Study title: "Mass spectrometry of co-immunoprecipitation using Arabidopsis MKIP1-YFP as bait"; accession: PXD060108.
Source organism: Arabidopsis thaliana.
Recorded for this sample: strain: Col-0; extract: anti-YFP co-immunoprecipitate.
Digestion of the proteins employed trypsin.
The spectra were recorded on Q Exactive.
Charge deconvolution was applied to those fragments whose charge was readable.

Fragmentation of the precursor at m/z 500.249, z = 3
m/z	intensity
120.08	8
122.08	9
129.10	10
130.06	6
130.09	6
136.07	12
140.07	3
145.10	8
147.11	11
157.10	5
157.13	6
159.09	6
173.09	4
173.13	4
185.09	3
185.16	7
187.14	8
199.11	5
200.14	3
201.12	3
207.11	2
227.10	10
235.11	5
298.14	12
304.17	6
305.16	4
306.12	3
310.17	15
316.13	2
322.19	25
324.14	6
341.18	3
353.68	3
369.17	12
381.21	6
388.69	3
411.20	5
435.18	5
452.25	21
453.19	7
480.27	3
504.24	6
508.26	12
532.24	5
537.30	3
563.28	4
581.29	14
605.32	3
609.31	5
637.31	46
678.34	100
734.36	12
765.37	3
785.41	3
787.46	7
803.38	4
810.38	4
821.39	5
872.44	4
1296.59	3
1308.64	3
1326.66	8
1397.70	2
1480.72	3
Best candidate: AIHWEPSPEAAYK
Match confidence: very strong
Not ruled out: none
Mods: none
Calculated mass: 1497.7252 Da
Share of listed intensity explained: 78%
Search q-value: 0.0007
Cleavage: one end was not made by the enzyme
Residues whose order the peaks leave open: A1-H3
Fragment ions:
147.11 y1 +K
310.17 y2 +Y
381.21 y3 +A
452.25 y4 +A
581.29 y5 +E
678.34 y6 +P
765.37 y7 +S
322.19 b3 +AIH
508.26 b4 +W
637.31 b5 +E
734.36 b6 +P
821.39 b7 +S
411.20 b7^2+
129.10 y1-18
130.09 y1-17
563.28 y5-18
1296.59 y11-18
304.17 b3-18
803.38 b7-18
157.13 a2
480.27 a4
609.31 a5
157.10 PS-28 internal
185.09 PS internal
199.11 EP-28 internal
207.11 AY-28 internal
227.10 EP internal
235.11 AY internal
298.14 PEA internal
316.13 WE internal
324.14 HW internal
369.17 PEAA internal
435.18 HWE-18 internal
453.19 HWE internal
532.24 PEAAY internal
136.07 immonium Y
159.09 immonium W